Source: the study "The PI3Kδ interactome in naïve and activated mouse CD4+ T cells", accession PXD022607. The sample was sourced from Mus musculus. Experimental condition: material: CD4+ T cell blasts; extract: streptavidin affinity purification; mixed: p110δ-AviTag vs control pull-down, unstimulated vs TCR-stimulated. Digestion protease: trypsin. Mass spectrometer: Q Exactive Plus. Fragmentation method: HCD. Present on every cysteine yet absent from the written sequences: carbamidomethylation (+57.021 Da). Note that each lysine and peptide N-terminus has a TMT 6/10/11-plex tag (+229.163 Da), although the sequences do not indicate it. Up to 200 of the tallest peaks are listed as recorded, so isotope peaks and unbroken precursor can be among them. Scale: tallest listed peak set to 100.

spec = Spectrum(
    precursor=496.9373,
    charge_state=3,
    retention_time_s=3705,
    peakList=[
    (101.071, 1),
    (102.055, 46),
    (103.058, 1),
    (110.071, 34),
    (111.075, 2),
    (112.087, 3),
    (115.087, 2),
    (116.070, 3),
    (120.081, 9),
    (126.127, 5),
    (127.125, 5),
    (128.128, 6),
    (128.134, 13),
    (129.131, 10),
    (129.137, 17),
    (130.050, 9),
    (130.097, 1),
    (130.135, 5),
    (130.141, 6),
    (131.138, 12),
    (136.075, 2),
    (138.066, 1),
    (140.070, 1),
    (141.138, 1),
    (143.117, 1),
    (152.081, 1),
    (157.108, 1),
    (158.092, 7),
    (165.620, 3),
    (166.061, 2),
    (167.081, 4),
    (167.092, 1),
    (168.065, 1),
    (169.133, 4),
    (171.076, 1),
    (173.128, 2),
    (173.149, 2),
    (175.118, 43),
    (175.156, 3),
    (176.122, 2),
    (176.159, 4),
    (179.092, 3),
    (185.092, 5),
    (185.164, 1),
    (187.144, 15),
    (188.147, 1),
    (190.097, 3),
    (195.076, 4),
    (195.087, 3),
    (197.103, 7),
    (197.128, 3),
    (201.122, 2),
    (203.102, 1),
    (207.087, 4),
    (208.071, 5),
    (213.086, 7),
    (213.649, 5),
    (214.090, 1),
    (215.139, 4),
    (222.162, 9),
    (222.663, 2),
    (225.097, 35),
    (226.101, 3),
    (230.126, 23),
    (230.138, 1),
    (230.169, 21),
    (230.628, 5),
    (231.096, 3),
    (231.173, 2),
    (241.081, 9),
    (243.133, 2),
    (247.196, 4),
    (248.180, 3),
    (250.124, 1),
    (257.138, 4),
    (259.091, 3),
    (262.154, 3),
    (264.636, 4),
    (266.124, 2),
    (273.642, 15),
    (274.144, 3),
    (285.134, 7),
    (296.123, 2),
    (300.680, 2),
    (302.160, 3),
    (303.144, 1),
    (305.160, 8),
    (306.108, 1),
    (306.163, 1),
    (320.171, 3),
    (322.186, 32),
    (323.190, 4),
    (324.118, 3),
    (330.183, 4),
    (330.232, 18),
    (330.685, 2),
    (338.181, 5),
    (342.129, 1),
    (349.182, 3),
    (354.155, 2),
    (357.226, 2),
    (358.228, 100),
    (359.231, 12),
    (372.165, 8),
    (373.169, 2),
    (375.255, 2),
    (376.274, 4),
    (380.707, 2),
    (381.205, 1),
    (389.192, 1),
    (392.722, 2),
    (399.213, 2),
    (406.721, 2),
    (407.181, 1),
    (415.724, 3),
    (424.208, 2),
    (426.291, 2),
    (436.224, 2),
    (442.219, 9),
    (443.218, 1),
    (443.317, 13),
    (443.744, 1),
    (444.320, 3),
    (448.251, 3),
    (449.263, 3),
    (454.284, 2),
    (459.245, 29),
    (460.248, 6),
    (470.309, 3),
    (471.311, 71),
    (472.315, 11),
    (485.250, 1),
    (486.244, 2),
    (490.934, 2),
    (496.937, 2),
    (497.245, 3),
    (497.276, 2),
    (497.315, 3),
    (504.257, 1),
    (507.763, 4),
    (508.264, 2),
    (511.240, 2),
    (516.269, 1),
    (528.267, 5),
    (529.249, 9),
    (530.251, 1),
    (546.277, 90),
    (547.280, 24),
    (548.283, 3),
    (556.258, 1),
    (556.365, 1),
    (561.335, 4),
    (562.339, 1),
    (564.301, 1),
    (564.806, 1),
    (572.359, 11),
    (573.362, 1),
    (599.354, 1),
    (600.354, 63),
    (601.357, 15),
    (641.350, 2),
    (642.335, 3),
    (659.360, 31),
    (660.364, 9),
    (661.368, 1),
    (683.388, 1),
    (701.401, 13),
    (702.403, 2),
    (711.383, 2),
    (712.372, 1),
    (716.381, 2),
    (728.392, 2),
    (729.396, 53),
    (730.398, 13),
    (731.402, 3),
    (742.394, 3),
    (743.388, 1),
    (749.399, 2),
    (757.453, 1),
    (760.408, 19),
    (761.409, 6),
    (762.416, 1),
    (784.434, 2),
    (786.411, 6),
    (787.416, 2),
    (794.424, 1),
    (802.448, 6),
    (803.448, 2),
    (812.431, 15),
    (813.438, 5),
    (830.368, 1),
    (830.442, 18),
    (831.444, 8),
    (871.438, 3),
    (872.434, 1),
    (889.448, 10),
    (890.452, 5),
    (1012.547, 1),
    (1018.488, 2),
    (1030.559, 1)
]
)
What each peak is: 358.228 = b1, 546.277 = y4, 471.311 = b2, 600.354 = b3, 729.396 = b4, 102.055 = immonium E, 175.118 = y1, 225.097 = int SH, 110.071 = immonium H, 322.186 = y2, 659.360 = y5, 459.245 = y3, 547.280 = y4+i, 230.126 = y3^2, 230.169 = tag ion, 760.408 = y6, 830.442 = b5, 330.232 = a1, 129.137 = tag reporter, 187.144 = int TL-CO, 273.642 = y4^2, 601.357 = b3+i, 812.431 = b5-H2O, 730.398 = b4+i, 128.134 = tag reporter, 701.401 = a4, 443.317 = a2, 359.231 = b1+i, 131.138 = tag reporter, 472.315 = b2+i, 572.359 = a3, 129.131 = tag reporter, 889.448 = y7, 660.364 = y5+i, 442.219 = y3-NH3, 120.081 = immonium F, 241.081 = int EE-H2O, 529.249 = y4-NH3, 831.444 = b5+i, 305.160 = y2-NH3, 372.165 = int SHF, 197.103 = int SH-CO, 213.086 = int ET-H2O, 285.134 = int HF, 158.092 = y1-NH3, 761.409 = y6+i, 128.128 = tag reporter, 802.448 = a5, 460.248 = y3+i, 130.141 = tag reporter, 813.438 = b5-H2O+i, 127.125 = tag reporter, 130.135 = tag reporter, 126.127 = tag reporter, 338.181 = int LSH, 230.628 = y3^2+i, 890.452 = y7+i, 528.267 = y4-H2O, 330.183 = y5^2, 257.138 = int HF-CO, 215.139 = int TL, 323.190 = y2+i, 207.087 = int SH-H2O, 264.636 = y4-H2O^2, 259.091 = int EE, 226.101 = int SH+i, 231.096 = int ET, 197.128 = int TL-H2O, 548.283 = y4+2i, 871.438 = y7-H2O, 274.144 = y4^2+i, 731.402 = b4+2i, 642.335 = y5-NH3, 320.171 = int LSH-H2O, 742.394 = y6-H2O, 444.320 = a2+i, 112.087 = immonium R-NH3, 243.133 = int IE, 641.350 = y5-H2O, 176.122 = y1+i, 803.448 = a5+i, 1018.488 = y8, 173.128 = int LS-CO, 436.224 = y7-H2O^2, 702.403 = a4+i, 711.383 = b4-H2O, 454.284 = b2-NH3, 354.155 = int SHF-H2O, 231.173 = tag ion+i, 330.685 = y5^2+i, 490.934 = prec-H2O^3, 380.707 = y6^2, 201.122 = int LS, 111.075 = immonium H+i, 497.276 = prec^3+i, 496.937 = prec^3, 373.169 = int SHF+i, 443.218 = y3-NH3+i, 103.058 = immonium E+i, 157.108 = y1-H2O, 306.163 = y2-NH3+i, 743.388 = y6-NH3, 573.362 = a3+i, 530.251 = y4-NH3+i, 101.071 = immonium Q, 1030.559 = b7, 661.368 = y5+2i, 712.372 = b4-NH3, 1012.547 = b7-H2O, 762.416 = y6+2i, 485.250 = int LSHF, 188.147 = int TL-CO+i, 214.090 = int ET-H2O+i, 872.434 = y7-H2O+i, 203.102 = int ET-CO
Rank 1: QIEETLSHFR [0.99]
Modifications: only the fixed ones; Molecular formula: C63[13C]4H106N17[15N]O20; Monoisotopic mass: 1487.7935 Da; Precursor error: -2.3 ppm; Bond coverage: 9 of 9; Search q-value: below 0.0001; Protein match: Hexokinase-1 (Hk1, P17710); Neutral mass: 1487.790 Da; Residues the ladder does not order: none